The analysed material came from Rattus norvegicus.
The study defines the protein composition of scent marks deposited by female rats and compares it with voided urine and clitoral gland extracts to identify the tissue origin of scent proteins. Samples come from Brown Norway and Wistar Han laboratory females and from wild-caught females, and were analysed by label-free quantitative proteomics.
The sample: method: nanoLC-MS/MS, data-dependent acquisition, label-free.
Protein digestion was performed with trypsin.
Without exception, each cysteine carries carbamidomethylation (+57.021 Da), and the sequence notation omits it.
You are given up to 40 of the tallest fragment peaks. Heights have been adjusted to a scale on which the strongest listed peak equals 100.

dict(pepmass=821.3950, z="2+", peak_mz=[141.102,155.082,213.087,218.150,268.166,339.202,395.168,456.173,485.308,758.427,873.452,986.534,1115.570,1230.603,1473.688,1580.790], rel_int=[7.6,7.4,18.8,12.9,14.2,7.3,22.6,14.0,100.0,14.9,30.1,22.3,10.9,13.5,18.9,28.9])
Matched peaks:
| m/z | ion |
|---|---|
| 218.150 | y2 |
| 485.308 | y5 |
| 758.427 | y7 |
| 873.452 | y8 |
| 986.534 | y9 |
| 1115.570 | y10 |
| 1230.603 | y11 |
| 1473.688 | y13 |
| 141.102 | a2 |
| 155.082 | int. PG |
| 213.087 | int. PD |
| 268.166 | int. LPG |
| 339.202 | int. PGLA |
| 456.173 | int. PDQD |
Peptide call: APDQDEIDCLPGLAK [99%]
PTMs: only the fixed ones; Precursor error: +2.3 ppm; Bonds covered: 8 of 14; Observed mass: 1640.775 Da; Cleavage: one end was not made by the enzyme; Order not fixed by the main ion series: A1-P2, D3-Q4, C9-L10, P11-L13, A14-K15